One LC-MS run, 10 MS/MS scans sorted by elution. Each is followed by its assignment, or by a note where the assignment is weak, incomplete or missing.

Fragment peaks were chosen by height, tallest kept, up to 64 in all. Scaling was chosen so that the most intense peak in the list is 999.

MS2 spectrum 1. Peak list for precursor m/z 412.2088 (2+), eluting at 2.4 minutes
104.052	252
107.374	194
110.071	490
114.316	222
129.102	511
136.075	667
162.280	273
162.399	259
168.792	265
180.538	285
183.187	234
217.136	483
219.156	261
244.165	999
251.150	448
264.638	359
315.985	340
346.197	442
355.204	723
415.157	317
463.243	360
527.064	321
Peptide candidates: unknown
Neutral mass: 822.403 Da

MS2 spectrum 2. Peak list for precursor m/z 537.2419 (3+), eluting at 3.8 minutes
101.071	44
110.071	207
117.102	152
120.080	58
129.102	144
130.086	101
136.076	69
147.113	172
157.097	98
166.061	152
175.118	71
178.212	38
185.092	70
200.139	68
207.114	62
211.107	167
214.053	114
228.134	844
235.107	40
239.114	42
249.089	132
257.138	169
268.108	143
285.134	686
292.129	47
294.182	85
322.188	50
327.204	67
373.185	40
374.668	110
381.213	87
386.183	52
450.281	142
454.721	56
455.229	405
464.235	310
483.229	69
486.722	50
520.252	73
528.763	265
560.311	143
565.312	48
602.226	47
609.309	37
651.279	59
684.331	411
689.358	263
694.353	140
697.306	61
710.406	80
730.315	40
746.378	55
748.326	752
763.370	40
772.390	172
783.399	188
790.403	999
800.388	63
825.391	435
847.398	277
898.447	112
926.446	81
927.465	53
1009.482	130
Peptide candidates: no confident match
Neutral mass: 1608.704 Da

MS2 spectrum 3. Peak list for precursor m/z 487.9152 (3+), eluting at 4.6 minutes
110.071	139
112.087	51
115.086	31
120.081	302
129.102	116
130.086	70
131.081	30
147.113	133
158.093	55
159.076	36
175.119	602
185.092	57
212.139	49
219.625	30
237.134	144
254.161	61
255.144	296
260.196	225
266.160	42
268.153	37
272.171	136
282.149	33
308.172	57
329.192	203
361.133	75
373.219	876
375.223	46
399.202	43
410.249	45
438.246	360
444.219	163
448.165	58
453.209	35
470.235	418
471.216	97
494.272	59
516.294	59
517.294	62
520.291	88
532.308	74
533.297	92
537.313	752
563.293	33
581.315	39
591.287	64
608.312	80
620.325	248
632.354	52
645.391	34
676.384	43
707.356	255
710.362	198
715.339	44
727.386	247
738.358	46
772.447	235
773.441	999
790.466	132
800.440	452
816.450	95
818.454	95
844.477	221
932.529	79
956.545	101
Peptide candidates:
#1 HKIDNFSSGTDIK, probability 0.99
Neutral mass: 1460.724 Da
Residues whose order the peaks leave open: H1-K2, I3-D4, G9-T10
Annotated peaks: Imm-H (110.07), Imm-F (120.08), y1-H2O+ (129.10), y1-NH3+ (130.09), y1+ (147.11), y2+ (260.20), b2+ (266.16), y3+ (375.22), b4+ (494.27), y5+ (533.30), b5-NH3+ (591.29), b5+ (608.31), y6+ (620.33), y7+ (707.36), b6-NH3+ (738.36)

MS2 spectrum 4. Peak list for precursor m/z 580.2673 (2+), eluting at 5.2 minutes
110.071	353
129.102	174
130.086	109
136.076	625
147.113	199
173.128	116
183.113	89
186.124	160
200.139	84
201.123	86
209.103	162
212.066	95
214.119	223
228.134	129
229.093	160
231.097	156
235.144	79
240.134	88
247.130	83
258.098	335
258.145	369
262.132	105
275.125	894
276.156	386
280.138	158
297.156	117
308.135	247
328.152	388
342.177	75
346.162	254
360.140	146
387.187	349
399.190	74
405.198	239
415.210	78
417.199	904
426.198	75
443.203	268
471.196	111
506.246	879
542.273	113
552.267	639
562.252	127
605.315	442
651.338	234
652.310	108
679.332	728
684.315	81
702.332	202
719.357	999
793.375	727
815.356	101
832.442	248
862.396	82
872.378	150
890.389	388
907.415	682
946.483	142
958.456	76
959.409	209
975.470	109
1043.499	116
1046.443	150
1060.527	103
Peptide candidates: unidentified
Neutral mass: 1158.520 Da

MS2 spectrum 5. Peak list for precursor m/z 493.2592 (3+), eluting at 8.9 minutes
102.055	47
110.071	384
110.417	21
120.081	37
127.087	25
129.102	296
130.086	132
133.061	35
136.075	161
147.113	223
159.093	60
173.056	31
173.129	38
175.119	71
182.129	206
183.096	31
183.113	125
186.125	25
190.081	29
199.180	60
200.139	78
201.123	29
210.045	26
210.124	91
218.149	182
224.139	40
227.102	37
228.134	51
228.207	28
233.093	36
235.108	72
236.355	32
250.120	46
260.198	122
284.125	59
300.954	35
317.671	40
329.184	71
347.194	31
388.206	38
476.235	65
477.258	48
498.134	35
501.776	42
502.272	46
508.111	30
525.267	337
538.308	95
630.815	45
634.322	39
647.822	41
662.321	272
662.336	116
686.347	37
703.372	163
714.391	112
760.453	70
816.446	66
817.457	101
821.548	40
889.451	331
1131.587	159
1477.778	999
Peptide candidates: no confident match
Neutral mass: 1476.756 Da

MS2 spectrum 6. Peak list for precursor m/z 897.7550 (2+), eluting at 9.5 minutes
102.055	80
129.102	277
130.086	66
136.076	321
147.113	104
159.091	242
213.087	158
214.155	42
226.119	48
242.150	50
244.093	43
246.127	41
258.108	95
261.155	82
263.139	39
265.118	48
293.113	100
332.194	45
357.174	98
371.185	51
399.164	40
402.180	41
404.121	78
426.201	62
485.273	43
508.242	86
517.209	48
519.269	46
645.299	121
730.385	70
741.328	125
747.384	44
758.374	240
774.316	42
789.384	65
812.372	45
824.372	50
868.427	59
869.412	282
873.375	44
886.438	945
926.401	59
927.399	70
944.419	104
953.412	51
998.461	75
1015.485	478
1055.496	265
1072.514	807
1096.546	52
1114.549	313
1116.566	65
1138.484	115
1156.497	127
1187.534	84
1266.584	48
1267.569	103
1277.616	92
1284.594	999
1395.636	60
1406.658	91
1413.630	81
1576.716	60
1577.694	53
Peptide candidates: no reliable match
Neutral mass: 1793.495 Da

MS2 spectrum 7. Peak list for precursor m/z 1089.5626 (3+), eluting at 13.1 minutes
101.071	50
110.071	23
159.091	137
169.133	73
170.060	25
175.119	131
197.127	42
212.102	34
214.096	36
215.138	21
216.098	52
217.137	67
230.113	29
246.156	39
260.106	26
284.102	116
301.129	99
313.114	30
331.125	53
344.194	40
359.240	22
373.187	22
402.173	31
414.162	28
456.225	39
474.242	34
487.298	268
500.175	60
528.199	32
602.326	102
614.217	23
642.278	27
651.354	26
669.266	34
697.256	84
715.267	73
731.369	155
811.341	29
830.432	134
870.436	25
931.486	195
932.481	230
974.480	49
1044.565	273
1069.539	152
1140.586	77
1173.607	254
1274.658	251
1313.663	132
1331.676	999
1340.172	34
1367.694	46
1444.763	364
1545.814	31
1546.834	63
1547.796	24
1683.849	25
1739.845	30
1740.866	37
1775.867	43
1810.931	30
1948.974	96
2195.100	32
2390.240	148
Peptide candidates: unidentified
Neutral mass: 3265.666 Da

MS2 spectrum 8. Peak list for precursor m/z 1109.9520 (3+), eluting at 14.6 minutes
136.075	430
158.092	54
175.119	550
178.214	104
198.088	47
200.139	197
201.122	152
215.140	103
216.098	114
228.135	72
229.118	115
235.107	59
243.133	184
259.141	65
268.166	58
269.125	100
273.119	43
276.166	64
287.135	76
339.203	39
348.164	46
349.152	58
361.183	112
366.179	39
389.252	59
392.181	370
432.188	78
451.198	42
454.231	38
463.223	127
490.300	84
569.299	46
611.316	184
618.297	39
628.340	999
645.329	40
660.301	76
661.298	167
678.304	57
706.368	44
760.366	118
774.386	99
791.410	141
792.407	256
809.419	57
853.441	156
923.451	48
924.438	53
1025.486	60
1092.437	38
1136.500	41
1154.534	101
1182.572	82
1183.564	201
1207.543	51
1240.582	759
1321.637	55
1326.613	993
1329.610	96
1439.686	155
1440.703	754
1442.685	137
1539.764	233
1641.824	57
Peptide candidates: none found
Neutral mass: 3326.834 Da

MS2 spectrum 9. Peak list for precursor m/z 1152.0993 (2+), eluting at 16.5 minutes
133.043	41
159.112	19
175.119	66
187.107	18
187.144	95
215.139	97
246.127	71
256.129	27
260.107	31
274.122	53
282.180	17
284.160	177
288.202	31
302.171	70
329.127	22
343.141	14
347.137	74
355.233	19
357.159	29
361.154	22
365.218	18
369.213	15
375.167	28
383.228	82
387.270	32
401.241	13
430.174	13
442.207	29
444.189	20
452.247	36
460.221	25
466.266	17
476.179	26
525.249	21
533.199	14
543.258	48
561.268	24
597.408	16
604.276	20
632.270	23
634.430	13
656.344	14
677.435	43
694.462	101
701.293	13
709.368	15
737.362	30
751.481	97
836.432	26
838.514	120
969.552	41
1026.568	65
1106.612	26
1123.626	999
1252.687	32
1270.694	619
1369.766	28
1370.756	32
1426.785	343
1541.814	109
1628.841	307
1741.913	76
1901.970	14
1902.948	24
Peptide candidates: no confident match
Neutral mass: 2302.184 Da

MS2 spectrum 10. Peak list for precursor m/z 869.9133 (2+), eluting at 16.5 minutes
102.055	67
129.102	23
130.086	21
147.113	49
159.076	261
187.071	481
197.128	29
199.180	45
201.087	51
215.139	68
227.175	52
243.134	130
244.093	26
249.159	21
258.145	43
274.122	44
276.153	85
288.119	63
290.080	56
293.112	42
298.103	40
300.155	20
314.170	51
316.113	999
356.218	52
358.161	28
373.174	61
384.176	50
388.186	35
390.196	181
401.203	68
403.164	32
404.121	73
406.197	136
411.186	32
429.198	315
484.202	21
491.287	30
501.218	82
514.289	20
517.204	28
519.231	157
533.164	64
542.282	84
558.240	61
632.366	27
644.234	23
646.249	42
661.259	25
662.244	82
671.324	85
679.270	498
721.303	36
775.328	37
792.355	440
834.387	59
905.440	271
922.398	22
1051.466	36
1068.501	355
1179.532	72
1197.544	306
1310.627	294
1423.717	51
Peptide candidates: no reliable match
Neutral mass: 1737.812 Da

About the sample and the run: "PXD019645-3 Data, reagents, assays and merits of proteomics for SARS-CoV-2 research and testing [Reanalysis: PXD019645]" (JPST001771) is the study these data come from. Cell lysates digested, peptides fractionated into many fractions (possibly stable isotope labelled), analysed by LC-MS/MS on an Orbitrap Fusion Lumos; reanalysed with MaxQuant. Experimental condition: material: cells. The protease here was trypsin. Measurements were performed with Orbitrap Fusion Lumos as the instrument.